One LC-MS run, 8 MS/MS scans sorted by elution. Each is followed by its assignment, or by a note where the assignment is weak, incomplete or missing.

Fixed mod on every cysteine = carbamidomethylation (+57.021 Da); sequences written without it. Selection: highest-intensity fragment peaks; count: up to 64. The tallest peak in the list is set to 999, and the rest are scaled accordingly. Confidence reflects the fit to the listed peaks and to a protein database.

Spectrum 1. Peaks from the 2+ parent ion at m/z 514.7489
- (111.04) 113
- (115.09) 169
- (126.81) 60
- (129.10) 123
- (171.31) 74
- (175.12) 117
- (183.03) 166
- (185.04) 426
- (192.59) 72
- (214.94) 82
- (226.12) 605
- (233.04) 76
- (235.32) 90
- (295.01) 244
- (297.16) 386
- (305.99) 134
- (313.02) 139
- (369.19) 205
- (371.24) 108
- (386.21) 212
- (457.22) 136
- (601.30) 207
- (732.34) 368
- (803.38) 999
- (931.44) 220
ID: PQAMSQPNR
Confidence: 0.99
Precursor error: -3.6 ppm; Species: Homo sapiens; Residues the ladder does not order: S5-Q6, P7-N8
Fragment assignments: 803.38 is y7; 226.12 is b2; 297.16 is b3; 732.34 is y6; 931.44 is y8; 386.21 is y3; 601.30 is y5; 369.19 is y3-NH3; 457.22 is y8-H2O 2+; 175.12 is y1

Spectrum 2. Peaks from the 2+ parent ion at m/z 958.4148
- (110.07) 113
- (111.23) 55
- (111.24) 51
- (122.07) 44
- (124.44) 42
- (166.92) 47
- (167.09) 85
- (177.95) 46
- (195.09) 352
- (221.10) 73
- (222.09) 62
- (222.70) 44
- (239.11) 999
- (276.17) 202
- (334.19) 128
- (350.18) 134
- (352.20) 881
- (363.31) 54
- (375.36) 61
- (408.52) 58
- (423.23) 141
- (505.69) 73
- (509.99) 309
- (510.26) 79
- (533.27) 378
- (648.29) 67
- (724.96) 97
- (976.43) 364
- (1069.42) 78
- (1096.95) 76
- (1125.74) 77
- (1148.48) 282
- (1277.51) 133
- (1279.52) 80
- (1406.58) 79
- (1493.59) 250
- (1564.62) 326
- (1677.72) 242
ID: THLASEEGDEAQDQETR
Confidence: 0.99
Precursor error: -2.1 ppm; Species: Homo sapiens; Residues the ladder does not order: T1-H2, G8-D9, E10-Q12, Q14-E15, T16-R17
Fragment assignments: 239.11 is b2; 352.20 is b3; 533.27 is y4; 976.43 is y8; 1564.62 is y14; 1148.48 is y10; 1493.59 is y13; 1677.72 is y15; 276.17 is y2; 423.23 is b4; 1277.51 is y11; 334.19 is b3-H2O; 110.07 is Imm-H; 1406.58 is y12; 510.26 is b5; 221.10 is b2-H2O; 648.29 is y5

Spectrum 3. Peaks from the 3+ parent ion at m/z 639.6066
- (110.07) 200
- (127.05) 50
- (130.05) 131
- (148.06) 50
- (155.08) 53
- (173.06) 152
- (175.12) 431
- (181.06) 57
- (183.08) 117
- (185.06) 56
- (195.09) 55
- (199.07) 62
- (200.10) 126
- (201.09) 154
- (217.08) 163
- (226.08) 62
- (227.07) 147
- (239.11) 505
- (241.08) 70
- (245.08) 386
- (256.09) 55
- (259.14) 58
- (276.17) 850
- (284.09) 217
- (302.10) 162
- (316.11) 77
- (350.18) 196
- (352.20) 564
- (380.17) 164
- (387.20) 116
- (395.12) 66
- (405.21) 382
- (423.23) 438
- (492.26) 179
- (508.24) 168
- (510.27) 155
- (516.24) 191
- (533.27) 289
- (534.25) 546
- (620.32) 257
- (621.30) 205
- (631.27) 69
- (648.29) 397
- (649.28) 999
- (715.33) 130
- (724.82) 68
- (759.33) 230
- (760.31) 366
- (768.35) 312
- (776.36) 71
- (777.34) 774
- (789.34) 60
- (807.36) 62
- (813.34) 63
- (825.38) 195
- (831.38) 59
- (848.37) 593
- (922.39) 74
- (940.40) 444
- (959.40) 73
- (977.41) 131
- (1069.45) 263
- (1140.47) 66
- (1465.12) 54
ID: THLASEEGDEAQDQ(+0.98)ETR
Confidence: 0.65
Next best: THLASEEGDEAQ(+0.98)DQETR (confidence 0.35)
Species: Homo sapiens
Fragment assignments for the leading candidate: 649.28 is y5; 276.17 is y2; 777.34 is y6; 848.37 is y7; 352.20 is b3; 534.25 is y4; 239.11 is b2; 940.40 is b9; 423.23 is b4; 175.12 is y1; 245.08 is int(DE); 405.21 is y3; 760.31 is y6-NH3; 768.35 is b7; 1069.45 is b10; 759.33 is y6-H2O; 284.09 is int(EGD-H2O); 621.30 is b6-H2O; 110.07 is Imm-H; 825.38 is b8; 516.24 is y4-H2O; 492.26 is b5-H2O; 380.17 is y6-H2O 2+; 217.08 is int(SE); 302.10 is int(EGD); 510.27 is b5; 201.09 is int(EA); 173.06 is int(GD); 227.07 is int(DE-H2O); 977.41 is y8; 200.10 is int(AQ); 183.08 is int(EA-H2O); 387.20 is y3-H2O; 316.11 is int(EEG); 922.39 is b9-H2O; 959.40 is y8-H2O; 631.27 is y5-H2O; 1140.47 is b11; 199.07 is int(SE-H2O); 807.36 is b8-H2O; 259.14 is y2-NH3

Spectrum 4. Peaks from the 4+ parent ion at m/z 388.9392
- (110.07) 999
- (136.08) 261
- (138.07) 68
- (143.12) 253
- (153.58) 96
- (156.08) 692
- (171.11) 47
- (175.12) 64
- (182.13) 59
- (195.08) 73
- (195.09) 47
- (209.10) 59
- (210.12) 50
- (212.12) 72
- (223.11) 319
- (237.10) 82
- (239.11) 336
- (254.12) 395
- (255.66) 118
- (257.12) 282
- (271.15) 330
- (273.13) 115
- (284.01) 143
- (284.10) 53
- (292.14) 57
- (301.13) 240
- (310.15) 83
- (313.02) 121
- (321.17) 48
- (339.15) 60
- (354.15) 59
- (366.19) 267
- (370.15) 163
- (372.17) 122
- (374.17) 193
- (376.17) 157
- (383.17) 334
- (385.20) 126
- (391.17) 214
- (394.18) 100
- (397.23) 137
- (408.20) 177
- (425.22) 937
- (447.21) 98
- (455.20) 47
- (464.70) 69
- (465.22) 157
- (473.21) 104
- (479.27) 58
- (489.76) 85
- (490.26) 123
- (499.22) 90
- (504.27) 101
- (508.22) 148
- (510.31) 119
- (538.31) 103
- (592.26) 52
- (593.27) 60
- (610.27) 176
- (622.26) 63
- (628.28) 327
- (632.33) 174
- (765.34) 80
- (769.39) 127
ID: NRPGLSYHYAHTH
Confidence: 0.99
Precursor error: -3.5 ppm; Species: Homo sapiens; Residues the ladder does not order: N1-R2
Fragment assignments: 110.07 is Imm-H; 425.22 is b4; 156.08 is y1; 254.12 is b2-NH3; 239.11 is y2-H2O; 383.17 is y6 2+; 271.15 is b2; 628.28 is y5; 257.12 is y2; 136.08 is Imm-Y; 143.12 is int(GL-CO); 301.13 is int(YH); 374.17 is y6-H2O 2+; 408.20 is b4-NH3; 610.27 is y5-H2O; 376.17 is y3-H2O; 465.22 is y4; 508.22 is y8 2+; 397.23 is a4; 372.17 is int(HYA); 510.31 is a5; 273.13 is int(YH-CO); 473.21 is int(YAHT); 538.31 is b5; 394.18 is y3; 447.21 is y4-H2O; 499.22 is y8-H2O 2+; 310.15 is int(AHT); 765.34 is y6; 464.70 is y7 2+; 138.07 is y1-H2O; 593.27 is y10 2+; 339.15 is y8 3+; 209.10 is int(AH); 292.14 is int(AHT-H2O); 171.11 is int(GL)

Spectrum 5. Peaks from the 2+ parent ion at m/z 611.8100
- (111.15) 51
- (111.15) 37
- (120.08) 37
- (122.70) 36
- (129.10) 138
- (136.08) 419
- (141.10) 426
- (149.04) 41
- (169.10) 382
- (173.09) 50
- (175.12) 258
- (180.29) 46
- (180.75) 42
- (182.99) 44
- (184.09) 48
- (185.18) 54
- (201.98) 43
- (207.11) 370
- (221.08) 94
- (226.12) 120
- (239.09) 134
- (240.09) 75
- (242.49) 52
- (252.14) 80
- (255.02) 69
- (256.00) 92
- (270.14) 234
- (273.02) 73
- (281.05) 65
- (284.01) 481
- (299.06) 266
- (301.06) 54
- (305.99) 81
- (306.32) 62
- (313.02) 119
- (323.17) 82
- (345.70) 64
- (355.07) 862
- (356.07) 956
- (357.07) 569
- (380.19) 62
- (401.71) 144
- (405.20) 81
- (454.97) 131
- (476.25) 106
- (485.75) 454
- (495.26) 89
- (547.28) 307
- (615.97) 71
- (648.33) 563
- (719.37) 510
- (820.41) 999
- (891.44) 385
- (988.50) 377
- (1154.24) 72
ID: AYPATATAATER
Confidence: 0.90
Precursor error: +5.3 ppm; Species: Homo sapiens; Residues the ladder does not order: A1-Y2, T10-E11
Fragment assignments: 820.41 is y8; 648.33 is y6; 719.37 is y7; 485.75 is y10-H2O 2+; 141.10 is int(PA-CO); 136.08 is Imm-Y; 891.44 is y9; 169.10 is int(PA); 988.50 is y10; 207.11 is a2; 547.28 is y5; 175.12 is y1; 270.14 is int(PAT); 401.71 is y8-H2O 2+; 476.25 is y4; 405.20 is y3; 252.14 is int(PAT-H2O); 173.09 is int(AT)

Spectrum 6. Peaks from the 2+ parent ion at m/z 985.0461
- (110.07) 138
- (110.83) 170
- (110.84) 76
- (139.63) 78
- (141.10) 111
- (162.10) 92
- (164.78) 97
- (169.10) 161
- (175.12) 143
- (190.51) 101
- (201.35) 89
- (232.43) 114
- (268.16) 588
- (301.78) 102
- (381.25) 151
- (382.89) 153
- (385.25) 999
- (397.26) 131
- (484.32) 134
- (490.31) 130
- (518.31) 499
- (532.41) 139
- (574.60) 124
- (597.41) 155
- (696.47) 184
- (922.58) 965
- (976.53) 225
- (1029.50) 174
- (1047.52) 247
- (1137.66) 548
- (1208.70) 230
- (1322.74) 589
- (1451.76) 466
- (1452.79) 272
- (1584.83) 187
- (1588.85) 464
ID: PAVIHENASQPEVLVPIR
Confidence: 0.99
Precursor error: -0.8 ppm; Species: Homo sapiens; Residues the ladder does not order: P1-A2, S9-Q10, P11-E12, P16-I17
Fragment assignments: 385.25 is y3; 922.58 is y8; 1322.74 is y12; 268.16 is b3; 1137.66 is y10; 518.31 is b5; 1451.76 is y13; 1588.85 is y14; 1047.52 is b10; 1208.70 is y11; 976.53 is precursor-NH3 2+; 1584.83 is b15; 696.47 is y6; 1029.50 is b10-H2O; 169.10 is b2; 597.41 is y5; 381.25 is b4; 175.12 is y1; 110.07 is Imm-H; 484.32 is y4; 490.31 is a5; 141.10 is a2

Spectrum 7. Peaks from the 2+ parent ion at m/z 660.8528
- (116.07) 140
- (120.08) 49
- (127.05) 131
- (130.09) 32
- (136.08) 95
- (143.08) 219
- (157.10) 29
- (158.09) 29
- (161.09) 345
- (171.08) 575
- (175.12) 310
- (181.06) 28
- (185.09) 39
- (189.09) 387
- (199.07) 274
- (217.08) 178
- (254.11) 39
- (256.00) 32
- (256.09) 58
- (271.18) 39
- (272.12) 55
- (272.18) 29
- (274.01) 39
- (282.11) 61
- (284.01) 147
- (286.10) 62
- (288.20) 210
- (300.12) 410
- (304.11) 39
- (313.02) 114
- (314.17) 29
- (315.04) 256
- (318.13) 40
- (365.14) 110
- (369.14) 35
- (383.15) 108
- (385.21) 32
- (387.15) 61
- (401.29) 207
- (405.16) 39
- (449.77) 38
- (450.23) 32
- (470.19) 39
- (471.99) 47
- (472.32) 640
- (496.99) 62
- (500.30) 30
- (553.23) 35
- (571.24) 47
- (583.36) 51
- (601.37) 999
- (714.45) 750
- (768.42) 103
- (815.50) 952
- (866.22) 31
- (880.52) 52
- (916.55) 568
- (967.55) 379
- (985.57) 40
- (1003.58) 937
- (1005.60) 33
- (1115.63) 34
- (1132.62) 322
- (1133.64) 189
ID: TSESTTLEALLR
Confidence: 0.99
Precursor error: -1.7 ppm; Species: Homo sapiens; Residues the ladder does not order: T1-S2
Fragment assignments: 601.37 is y5; 815.50 is y7; 1003.58 is y9; 714.45 is y6; 472.32 is y4; 171.08 is b2-H2O; 916.55 is y8; 300.12 is b3-H2O; 189.09 is b2; 161.09 is a2; 1132.62 is y10; 175.12 is y1; 199.07 is int(SE-H2O); 288.20 is y2; 401.29 is y3; 217.08 is int(SE); 286.10 is int(SES-H2O); 387.15 is b4-H2O; 583.36 is y5-H2O; 985.57 is y9-H2O; 318.13 is b3; 405.16 is b4; 304.11 is int(SES); 271.18 is y2-NH3; 449.77 is y8-H2O 2+; 158.09 is y1-NH3; 314.17 is int(LEA)

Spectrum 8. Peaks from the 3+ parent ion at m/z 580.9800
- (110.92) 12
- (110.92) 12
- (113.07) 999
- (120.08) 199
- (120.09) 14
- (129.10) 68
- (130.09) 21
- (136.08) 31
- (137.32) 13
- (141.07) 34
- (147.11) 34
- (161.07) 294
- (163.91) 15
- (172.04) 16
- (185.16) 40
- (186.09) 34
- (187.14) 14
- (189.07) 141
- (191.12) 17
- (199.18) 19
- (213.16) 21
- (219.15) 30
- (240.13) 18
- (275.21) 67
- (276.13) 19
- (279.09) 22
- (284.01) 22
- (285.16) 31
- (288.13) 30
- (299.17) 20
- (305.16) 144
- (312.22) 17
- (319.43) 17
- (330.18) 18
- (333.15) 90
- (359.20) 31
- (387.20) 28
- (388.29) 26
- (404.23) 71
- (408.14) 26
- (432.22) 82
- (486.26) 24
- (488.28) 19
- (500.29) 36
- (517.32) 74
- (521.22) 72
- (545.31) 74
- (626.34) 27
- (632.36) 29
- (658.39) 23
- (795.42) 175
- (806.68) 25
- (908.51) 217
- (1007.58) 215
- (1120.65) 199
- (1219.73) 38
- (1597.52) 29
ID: GMGGAFVLVLYDEIKK as its M+1 isotope
Confidence: 0.30
Next best: (+42.01)-M(+15.99)GGAFVLVLYDEIKK (confidence 0.30); (+42.01)-M(+15.99)GGAFVLVLYDELKK (confidence 0.30)
Fragment assignments for the leading candidate: 161.07 is a2; 908.51 is y7; 1007.58 is y8; 120.08 is Imm-F; 1120.65 is y9; 795.42 is y6; 189.07 is b2; 333.15 is int(GGAF); 521.22 is int(LYDE); 129.10 is y1-H2O; 275.21 is y2; 185.16 is int(VL-CO); 1219.73 is y10; 186.09 is int(GGA); 147.11 is y1; 136.08 is Imm-Y; 632.36 is y5; 408.14 is int(YDE); 388.29 is y3; 279.09 is int(YD); 213.16 is int(VL); 130.09 is y1-NH3; 276.13 is int(GAF)

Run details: The sample was sourced from Homo sapiens. How were the ions fragmented? By HCD.